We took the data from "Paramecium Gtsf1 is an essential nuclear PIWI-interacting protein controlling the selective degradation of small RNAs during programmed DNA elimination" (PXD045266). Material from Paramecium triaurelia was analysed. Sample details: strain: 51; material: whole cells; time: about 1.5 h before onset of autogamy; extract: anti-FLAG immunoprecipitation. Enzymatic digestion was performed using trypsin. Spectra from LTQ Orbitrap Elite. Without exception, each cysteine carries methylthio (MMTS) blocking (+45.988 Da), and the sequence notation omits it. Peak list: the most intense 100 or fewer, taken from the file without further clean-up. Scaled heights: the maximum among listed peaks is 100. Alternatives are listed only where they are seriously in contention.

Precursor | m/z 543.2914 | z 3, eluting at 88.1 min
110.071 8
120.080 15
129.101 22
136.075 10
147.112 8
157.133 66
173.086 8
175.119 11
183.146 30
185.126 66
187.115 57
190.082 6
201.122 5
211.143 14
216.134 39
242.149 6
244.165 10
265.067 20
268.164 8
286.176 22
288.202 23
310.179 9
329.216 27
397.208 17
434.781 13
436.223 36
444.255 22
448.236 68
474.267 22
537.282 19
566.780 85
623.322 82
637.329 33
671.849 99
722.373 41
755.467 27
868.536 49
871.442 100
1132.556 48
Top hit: AITPLGGFPHYGEIR
Match confidence: near certain
Chemical formula: C76H114N20O20; Precursor mass error: +0.3 ppm; Cleavages seen: 9 of 14; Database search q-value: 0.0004; Observed mass: 1626.852 Da; Residues whose order the peaks leave open: A1-I2, G6-F8, P9-H10, G12-E13
Labelled peaks: y(1) = 175.119; y(2) = 288.202; y(4) = 474.267; y(5) = 637.329; y(7) = 871.442; y(7)++ = 436.223; y(10) = 1132.556; y(10)++ = 566.780; y(11)++ = 623.322; y(12)++ = 671.849; y(12)+++ = 448.236; y(13)++ = 722.373; b(2) = 185.126; b(3) = 286.176; b(3)-H2O = 268.164; a(2) = 157.133; parent-H2O+++ = 537.282; internal PL = 211.143; imm. H = 110.071; imm. F = 120.080; imm. Y = 136.075